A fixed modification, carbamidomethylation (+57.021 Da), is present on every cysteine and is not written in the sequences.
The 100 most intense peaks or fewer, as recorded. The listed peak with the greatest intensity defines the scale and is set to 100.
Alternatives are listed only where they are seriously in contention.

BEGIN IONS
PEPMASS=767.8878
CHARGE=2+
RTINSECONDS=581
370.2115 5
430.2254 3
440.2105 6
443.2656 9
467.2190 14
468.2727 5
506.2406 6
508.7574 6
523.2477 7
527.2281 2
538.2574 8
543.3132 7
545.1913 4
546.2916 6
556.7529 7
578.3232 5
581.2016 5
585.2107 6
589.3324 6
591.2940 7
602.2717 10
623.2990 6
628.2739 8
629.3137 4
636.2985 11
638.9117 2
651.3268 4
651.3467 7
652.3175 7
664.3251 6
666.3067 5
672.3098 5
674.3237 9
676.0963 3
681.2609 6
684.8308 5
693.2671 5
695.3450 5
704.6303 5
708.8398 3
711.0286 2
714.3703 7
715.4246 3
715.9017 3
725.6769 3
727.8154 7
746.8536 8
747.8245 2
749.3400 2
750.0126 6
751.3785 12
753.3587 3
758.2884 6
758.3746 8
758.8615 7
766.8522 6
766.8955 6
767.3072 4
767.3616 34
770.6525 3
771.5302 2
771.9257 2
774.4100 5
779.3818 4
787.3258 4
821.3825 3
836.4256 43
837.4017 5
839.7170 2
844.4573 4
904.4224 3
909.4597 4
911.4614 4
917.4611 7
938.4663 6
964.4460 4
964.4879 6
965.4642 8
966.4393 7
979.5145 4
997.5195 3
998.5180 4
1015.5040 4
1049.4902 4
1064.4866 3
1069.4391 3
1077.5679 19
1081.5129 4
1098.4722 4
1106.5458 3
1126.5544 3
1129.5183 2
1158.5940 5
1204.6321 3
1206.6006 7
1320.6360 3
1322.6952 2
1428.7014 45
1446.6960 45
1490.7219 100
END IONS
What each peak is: 467.2190 [y3], 538.2574 [y4], 651.3467 [y5], 836.4256 [y7], 964.4879 [y8], 1077.5679 [y9], 1206.6006 [y10], 1320.6360 [y11], 997.5195 [b9], 652.3175 [y11-NH3(2+)], 708.8398 [y12-NH3(2+)], 440.2105 [b4-H2O], 979.5145 [b9-H2O]
Peptide: TINELQGQLAYER - 99%
Modified residues: none
Molecular formula: C66H107N19O23
Calculated monoisotopic mass: 1533.7787 Da
Mass error: -11.5 ppm
From protein: Ankyrin repeat domain-containing protein 42 (Ankrd42, Q3V096)
Protein's organism: Mus musculus
Neutral mass: 1533.761 Da

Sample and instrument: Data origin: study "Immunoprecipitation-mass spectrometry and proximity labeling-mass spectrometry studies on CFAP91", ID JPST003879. The sample was sourced from Mus musculus. Sample conditions: method: nanoLC-MS/MS, timsTOF Pro. The digestion used trypsin.